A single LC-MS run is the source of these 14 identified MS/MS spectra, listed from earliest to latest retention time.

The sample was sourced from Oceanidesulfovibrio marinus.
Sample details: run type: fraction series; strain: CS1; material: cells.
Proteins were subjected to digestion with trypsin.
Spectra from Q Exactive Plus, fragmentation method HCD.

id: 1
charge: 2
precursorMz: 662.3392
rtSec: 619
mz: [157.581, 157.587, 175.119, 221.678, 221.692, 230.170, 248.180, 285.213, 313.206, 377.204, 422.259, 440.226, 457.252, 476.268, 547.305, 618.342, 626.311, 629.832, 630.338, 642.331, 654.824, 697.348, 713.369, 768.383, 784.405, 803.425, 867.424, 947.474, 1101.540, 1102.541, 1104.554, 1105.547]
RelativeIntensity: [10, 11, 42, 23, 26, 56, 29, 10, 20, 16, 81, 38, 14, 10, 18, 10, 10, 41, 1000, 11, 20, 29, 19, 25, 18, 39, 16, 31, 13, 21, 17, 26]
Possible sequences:
1) [TMT6plex]-M[Oxidation]YAAGQPGGAR [90%]
Precursor error: +2.6 ppm; Residues the ladder does not order: G5-Q6, P7-A10
Labelled peaks:
y1	175.119
y5	457.252
y7	642.331
y8	713.369
y9	784.405
y10	947.474
b1	377.204
b6	867.424
y5-NH3	440.226
b2-CH4SO	476.268
b3-CH4SO	547.305
b4-CH4SO	618.342
b6-CH4SO	803.425
prec-CH4SO^2	630.338
intact tag	230.170

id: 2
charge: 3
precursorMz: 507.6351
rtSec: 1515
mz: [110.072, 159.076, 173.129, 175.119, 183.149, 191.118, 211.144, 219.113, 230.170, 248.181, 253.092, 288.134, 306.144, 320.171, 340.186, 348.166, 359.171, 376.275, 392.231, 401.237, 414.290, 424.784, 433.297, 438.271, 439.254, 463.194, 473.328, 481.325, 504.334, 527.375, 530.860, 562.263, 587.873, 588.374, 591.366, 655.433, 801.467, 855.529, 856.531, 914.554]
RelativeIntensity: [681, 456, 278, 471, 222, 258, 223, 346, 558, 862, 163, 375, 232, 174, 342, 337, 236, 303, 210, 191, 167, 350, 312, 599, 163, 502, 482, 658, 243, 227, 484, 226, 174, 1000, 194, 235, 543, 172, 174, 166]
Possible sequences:
1) [TMT6plex]-AILQM[Oxidation]QSAGK[TMT6plex] [90%]
Precursor error: +2.4 ppm; Residues the ladder does not order: A1-I2, M5-Q6
Labelled peaks:
y1	376.275
y2	433.297
y3	504.334
y4	591.366
b2	414.290
b3	527.375
b4	655.433
intact tag	230.170

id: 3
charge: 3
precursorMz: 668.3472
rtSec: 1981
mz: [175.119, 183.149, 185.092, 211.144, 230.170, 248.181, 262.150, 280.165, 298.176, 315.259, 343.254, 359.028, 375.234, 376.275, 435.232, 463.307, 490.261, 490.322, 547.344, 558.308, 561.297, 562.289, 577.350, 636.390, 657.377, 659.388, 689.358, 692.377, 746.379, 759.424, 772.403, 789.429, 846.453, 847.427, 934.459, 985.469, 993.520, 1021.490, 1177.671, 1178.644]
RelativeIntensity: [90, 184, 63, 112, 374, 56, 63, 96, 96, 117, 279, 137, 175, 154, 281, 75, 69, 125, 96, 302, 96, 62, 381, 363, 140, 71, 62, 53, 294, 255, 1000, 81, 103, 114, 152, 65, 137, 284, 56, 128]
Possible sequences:
1) [TMT6plex]-VGGDVDPLSSTGQADLSR [99%]
Precursor error: +1.4 ppm; Residues the ladder does not order: V1-D4, P7-L8
Labelled peaks:
y1	175.119
y2	262.150
y3	375.234
y4	490.261
y5	561.297
y6	689.358
y7	746.379
y8	847.427
y9	934.459
y10	1021.490
b4	558.308
b5	657.377
b6	772.403
int. PL-CO	183.149
int. PL	211.144
int. PLS-H2O	280.165
int. PLS	298.176
intact tag	230.170

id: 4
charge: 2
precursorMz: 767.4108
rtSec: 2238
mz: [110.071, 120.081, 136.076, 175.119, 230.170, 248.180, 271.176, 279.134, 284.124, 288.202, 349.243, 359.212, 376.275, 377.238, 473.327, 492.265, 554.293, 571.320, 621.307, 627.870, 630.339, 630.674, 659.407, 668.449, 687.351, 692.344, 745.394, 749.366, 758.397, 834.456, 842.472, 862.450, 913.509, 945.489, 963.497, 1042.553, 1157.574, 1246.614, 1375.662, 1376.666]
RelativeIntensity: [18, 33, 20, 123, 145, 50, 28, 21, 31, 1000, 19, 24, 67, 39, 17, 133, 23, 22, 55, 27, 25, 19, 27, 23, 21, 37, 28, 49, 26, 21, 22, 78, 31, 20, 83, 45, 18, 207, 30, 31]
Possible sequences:
1) [TMT6plex]-FDEAGITPADIR [99%]
Precursor error: +2.1 ppm; Residues the ladder does not order: P8-D10
Labelled peaks:
y1	175.119
y2	288.202
y5	571.320
y8	842.472
y9	913.509
y10	1042.553
y11	1157.574
b1	377.238
b2	492.265
b3	621.307
b4	692.344
b5	749.366
b6	862.450
b7	963.497
b10	1246.614
y2-NH3	271.176
y5-NH3	554.293
b7-H2O	945.489
a1	349.243
a6	834.456
prec-H2O^2	758.397
int. PAD	284.124
imm(F)	120.081
intact tag	230.170

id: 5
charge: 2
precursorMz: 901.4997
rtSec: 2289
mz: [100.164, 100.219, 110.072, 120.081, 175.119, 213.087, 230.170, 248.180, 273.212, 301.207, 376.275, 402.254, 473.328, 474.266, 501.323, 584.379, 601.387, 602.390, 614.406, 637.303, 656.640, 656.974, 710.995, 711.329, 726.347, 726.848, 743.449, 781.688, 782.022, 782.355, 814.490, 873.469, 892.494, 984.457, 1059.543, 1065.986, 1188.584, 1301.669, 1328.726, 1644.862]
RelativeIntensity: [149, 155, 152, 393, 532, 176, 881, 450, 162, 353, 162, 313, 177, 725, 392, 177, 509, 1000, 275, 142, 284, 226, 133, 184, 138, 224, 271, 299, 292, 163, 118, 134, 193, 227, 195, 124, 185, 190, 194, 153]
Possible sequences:
1) [TMT6plex]-ATVIEAQSALDVAER [99%]
Precursor error: +3.6 ppm; Residues the ladder does not order: Q7-D11, V12-E14
Labelled peaks:
y1	175.119
y4	474.266
y10	1059.543
y11	1188.584
y12	1301.669
b1	301.207
b2	402.254
b3	501.323
b4	614.406
b5	743.449
b6	814.490
b11	1328.726
a1	273.212
a3	473.328
prec-H2O^2	892.494
intact tag	230.170

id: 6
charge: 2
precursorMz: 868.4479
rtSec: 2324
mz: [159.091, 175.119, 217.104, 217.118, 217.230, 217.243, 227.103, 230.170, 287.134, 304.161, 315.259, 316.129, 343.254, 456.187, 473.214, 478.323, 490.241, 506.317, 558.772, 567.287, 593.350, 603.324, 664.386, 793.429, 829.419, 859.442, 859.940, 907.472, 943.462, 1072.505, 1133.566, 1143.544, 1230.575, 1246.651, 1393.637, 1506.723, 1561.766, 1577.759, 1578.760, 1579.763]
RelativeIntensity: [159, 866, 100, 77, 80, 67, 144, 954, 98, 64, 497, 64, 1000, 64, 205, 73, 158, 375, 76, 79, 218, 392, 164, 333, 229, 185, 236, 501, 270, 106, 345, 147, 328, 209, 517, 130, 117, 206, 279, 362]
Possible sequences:
1) [TMT6plex]-LYSAENPEIWER [99%]
Precursor error: +1.9 ppm; Residues the ladder does not order: P7-E8
Labelled peaks:
y1	175.119
y2	304.161
y3	490.241
y4	603.324
y6	829.419
y7	943.462
y8	1072.505
y9	1143.544
y10	1230.575
y11	1393.637
b1	343.254
b2	506.317
b3	593.350
b4	664.386
b5	793.429
b6	907.472
b8	1133.566
b9	1246.651
b11	1561.766
y2-NH3	287.134
y3-NH3	473.214
a1	315.259
a2	478.323
prec-H2O^2	859.442
prec-NH3^2	859.940
int. PE	227.103
int. WE	316.129
imm(W)	159.091
intact tag	230.170

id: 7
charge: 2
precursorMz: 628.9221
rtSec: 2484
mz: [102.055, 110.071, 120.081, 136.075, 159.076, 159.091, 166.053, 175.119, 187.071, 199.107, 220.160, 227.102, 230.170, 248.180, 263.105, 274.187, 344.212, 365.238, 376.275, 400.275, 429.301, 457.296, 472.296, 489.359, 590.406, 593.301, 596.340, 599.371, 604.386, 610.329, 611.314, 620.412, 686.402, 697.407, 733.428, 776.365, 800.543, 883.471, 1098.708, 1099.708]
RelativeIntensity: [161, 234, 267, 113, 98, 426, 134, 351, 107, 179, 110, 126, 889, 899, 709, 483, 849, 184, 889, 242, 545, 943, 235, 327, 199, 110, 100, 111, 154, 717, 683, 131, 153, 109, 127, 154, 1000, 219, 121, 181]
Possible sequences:
1) [TMT6plex]-NIPITLK[TMT6plex] [99%]
Precursor error: +2.1 ppm; Residues the ladder does not order: P3-I4
Labelled peaks:
y1	376.275
y2	489.359
y3	590.406
y5	800.543
b1	344.212
b2	457.296
a2	429.301
prec-NH3^2	620.412
intact tag	230.170

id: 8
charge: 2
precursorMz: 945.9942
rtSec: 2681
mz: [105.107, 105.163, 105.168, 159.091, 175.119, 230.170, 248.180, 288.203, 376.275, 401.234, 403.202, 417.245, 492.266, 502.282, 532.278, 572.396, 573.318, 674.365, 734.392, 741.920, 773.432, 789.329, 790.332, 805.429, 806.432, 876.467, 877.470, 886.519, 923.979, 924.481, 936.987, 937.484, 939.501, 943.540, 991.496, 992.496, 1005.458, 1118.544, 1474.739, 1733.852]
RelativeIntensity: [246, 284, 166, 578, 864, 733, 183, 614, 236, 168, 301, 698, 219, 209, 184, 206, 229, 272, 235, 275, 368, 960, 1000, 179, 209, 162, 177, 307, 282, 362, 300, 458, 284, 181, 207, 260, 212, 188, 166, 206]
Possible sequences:
1) [TMT6plex]-GNTATVLGWTEDELR [99%]
Precursor error: +2.8 ppm; Residues the ladder does not order: G1-N2, W9-D12
Labelled peaks:
y1	175.119
y2	288.203
y3	417.245
y8	1005.458
y9	1118.544
b2	401.234
b3	502.282
b4	573.318
b5	674.365
b6	773.432
b7	886.519
b8	943.540
b12	1474.739
prec-H2O^2	936.987
prec-NH3^2	937.484
imm(W)	159.091
intact tag	230.170
Looks chimeric with: [TMT6plex]-FDIEAADTTQC[Carbamidomethyl]WM[Oxidation]DIPC[Carbamidomethyl]EGGNR, charge 3, m/z 944.42; its peaks: y4 403.202, b2 492.266, b4 734.392, y7 789.329, b5 805.429, b6 876.467, b7 991.496

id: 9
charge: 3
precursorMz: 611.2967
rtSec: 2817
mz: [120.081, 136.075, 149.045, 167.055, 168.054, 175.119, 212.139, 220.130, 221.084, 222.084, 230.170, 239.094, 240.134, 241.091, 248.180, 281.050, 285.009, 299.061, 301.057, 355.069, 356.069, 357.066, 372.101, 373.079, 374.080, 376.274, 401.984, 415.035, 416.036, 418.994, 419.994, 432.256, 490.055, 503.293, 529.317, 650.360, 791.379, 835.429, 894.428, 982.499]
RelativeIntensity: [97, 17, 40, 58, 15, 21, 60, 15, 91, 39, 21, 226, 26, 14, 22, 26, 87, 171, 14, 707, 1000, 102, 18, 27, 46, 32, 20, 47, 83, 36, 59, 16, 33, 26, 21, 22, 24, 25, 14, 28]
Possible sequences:
1) [TMT6plex]-ELGM[Oxidation]DFDEFASGLR [90%]
Precursor error: +1.2 ppm; Residues the ladder does not order: E1-G3, M4-D5, D7-E8, S11-L13
Labelled peaks:
y1	175.119
y4	432.256
y5	503.293
y6	650.360
y8	894.428
b3	529.317
b5	791.379
imm(F)	120.081
intact tag	230.170

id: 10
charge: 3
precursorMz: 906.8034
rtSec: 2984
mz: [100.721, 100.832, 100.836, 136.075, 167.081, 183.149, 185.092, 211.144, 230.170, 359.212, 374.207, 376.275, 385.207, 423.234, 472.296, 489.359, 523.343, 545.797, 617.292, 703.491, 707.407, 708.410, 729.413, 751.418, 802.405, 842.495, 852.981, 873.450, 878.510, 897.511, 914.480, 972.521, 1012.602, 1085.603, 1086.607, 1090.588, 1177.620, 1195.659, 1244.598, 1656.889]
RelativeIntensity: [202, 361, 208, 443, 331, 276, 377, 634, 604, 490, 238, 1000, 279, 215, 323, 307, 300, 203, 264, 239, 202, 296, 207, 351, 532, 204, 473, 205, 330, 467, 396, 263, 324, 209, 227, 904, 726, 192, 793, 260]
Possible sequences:
1) [TMT6plex]-ITYSGYNTDPSISPDGSLVVFTR [90%]
Precursor error: +4.9 ppm; Residues the ladder does not order: I1-G5, N7-D9, P10-I12, P14-D15, G16-V20, F21-R23
Labelled peaks:
y3	423.234
y8	878.510
y10	1090.588
y10^2	545.797
y11	1177.620
b5	751.418
b6	914.480
b9	1244.598
int. PSIS	385.207
imm(Y)	136.075
intact tag	230.170

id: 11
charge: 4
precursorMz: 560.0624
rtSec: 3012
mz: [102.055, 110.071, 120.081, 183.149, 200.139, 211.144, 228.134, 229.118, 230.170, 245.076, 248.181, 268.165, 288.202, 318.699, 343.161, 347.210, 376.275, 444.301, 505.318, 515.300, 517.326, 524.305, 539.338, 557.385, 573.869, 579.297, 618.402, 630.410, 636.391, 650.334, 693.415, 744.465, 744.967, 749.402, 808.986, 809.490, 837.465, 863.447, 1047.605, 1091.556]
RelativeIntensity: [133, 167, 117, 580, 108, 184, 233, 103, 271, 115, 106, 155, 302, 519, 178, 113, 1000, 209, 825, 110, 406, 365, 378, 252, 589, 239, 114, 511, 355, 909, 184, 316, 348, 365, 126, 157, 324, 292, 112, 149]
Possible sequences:
1) [TMT6plex]-DFSAVNLDVPIGSGPYK[TMT6plex] [99%]
Precursor error: +2.7 ppm; Residues the ladder does not order: D1-S3, L7-D8, P10-I11, G12-S13
Labelled peaks:
y1	376.275
y2	539.338
y3	636.391
y3^2	318.699
y4	693.415
y4^2	347.210
y6	837.465
y8	1047.605
y8^2	524.305
b3	579.297
b4	650.334
b5	749.402
b6	863.447
b8	1091.556
y8-H2O^2	515.300
int. PI-CO	183.149
int. NL-CO	200.139
int. PI	211.144
int. NL	228.134
int. LD	229.118
int. PIG	268.165
int. NLD	343.161
imm(F)	120.081
intact tag	230.170

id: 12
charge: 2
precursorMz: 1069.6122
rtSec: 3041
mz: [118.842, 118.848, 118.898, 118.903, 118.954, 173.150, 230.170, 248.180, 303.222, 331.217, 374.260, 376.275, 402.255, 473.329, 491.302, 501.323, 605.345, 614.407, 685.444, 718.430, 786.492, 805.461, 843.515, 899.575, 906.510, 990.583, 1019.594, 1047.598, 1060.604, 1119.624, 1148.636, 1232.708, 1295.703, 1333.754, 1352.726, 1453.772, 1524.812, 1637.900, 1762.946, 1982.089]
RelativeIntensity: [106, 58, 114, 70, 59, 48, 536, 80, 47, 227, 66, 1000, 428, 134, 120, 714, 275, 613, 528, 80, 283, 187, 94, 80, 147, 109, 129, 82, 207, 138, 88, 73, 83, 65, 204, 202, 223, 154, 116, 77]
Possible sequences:
1) [TMT6plex]-TAVLATGFELTSINDK[TMT6plex] [99%]
Precursor error: +2.9 ppm; Residues the ladder does not order: none
Labelled peaks:
y1	376.275
y2	491.302
y3	605.345
y4	718.430
y5	805.461
y6	906.510
y7	1019.594
y8	1148.636
y9	1295.703
y10	1352.726
y11	1453.772
y12	1524.812
y13	1637.900
b1	331.217
b2	402.255
b3	501.323
b4	614.407
b5	685.444
b6	786.492
b7	843.515
b8	990.583
b9	1119.624
b10	1232.708
b11	1333.754
b15	1762.946
a1	303.222
a2	374.260
a3	473.329
prec-H2O^2	1060.604
intact tag	230.170

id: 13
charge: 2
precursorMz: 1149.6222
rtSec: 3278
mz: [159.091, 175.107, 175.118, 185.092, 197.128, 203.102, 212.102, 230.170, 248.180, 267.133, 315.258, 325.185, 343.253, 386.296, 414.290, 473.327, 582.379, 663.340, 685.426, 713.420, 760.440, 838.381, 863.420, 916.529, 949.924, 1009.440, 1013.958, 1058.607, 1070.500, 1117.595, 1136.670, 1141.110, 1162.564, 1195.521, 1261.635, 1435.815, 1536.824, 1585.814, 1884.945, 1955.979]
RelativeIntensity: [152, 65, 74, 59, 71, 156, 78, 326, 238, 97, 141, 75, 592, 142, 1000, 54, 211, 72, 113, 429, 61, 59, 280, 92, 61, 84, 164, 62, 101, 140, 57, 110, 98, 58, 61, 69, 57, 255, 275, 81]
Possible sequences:
1) [TMT6plex]-LAPAMPNLVALDAEVSNSTR [90%]
Precursor error: +2.0 ppm; Residues the ladder does not order: P3-A4, P6-L8, A10-D12, A13-E14, V15-T19
Labelled peaks:
y1	175.118
y6	663.340
y8	863.420
y11	1162.564
y12	1261.635
y15	1585.814
y18	1884.945
y19	1955.979
b1	343.253
b2	414.290
b4	582.379
b5	713.420
b9	1136.670
b12	1435.815
a1	315.258
a2	386.296
a5	685.426
prec-NH3^2	1141.110
int. PN	212.102
int. PNL	325.185
intact tag	230.170

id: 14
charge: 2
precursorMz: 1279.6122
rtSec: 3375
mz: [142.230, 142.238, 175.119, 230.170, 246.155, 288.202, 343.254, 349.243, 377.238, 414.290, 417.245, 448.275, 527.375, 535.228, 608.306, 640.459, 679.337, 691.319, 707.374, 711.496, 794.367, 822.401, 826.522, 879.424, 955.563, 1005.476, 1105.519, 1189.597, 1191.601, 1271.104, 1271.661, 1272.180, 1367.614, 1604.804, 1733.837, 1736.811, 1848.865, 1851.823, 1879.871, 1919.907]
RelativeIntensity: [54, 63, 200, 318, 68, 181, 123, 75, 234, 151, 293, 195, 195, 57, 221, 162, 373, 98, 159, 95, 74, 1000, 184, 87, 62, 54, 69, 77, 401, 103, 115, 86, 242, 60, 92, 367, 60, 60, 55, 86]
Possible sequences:
1) [TMT6plex]-FAC[Carbamidomethyl]VDGPEFDGLQVDFDELR [99%]
Precursor error: +3.9 ppm; Residues the ladder does not order: P7-E8, F9-D10, G11-V14, F16-D17
Labelled peaks:
y1	175.119
y2	288.202
y3	417.245
y5	679.337
y6	794.367
y10	1191.601
y15	1736.811
y16	1851.823
b1	377.238
b2	448.275
b3	608.306
b4	707.374
b5	822.401
b6	879.424
b8	1105.519
b10	1367.614
b15	1879.871
a1	349.243
prec-NH3^2	1271.104
intact tag	230.170